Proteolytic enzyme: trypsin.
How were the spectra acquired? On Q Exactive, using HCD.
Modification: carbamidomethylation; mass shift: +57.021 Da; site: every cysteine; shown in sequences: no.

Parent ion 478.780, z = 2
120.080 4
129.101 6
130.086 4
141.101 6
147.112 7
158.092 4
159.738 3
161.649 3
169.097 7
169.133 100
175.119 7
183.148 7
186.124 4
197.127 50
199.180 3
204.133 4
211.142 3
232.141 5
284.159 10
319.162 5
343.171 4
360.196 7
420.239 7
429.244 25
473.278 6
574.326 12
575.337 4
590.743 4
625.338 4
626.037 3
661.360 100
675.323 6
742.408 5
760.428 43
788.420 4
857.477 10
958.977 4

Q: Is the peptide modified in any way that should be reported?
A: No, there is none to report.

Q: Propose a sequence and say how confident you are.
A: VPVSTIQGR, probability 99%

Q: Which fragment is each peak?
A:
y1-NH3	158.092
a2	169.133
y1	175.119
b2	197.127
y2	232.141
internal PVS	284.159
y3-NH3	343.171
y3	360.196
y8-H2O²⁺	420.239
y8²⁺	429.244
y4	473.278
y5	574.326
y6	661.360
y7-H2O	742.408
y7	760.428
y8	857.477

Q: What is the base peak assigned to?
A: At m/z 661.360 the ion is y6, which denotes the last 6 residues (STIQGR), charge 1+.

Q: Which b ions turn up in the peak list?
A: b2.